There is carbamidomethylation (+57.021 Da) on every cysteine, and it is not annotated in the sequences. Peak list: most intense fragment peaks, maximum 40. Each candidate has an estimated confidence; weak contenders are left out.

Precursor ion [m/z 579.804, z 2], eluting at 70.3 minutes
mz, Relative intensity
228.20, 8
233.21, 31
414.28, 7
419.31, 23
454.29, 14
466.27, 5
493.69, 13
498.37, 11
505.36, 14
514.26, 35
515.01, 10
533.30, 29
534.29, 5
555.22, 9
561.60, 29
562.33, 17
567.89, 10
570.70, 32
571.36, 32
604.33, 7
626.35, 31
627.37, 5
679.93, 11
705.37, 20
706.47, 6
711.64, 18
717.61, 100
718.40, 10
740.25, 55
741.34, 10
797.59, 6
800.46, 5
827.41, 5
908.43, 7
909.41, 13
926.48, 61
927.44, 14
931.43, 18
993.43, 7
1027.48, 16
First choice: NLPETANSVTL
Probability correct: 99%
PTMs: none
Molecular formula: C49H83N13O19
Matched intensity: 55%
Cleavages seen: 8 of 10
Organism: Homo sapiens
Precursor neutral mass: 1157.593 Da
Assignments: b2 = 228.20 | y2 = 233.21 | y4 = 419.31 | b4 = 454.29 | y5 = 533.30 | y5 13C = 534.29 | b5 = 555.22 | prec-H2O++ = 570.70 | y6 = 604.33 | b6 = 626.35 | b6 13C = 627.37 | y7 = 705.37 | y7 13C = 706.47 | b7 = 740.25 | b7 13C = 741.34 | b8 = 827.41 | b9-H2O = 908.43 | b9-NH3 = 909.41 | b9 = 926.48 | b9 13C = 927.44 | y9 = 931.43 | b10 = 1027.48

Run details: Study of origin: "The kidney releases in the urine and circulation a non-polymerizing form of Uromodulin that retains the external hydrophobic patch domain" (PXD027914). Sample organism: Homo sapiens. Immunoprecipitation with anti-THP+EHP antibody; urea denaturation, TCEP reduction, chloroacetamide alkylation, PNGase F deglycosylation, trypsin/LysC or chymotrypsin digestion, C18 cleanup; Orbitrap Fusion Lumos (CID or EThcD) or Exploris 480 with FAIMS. Sample details: method: Orbitrap Fusion Lumos, chymotrypsin digest, CID. Protein digestion was performed with chymotrypsin. MS/MS fragmentation: CID. Fragment m/z values are accurate only to about 0.5.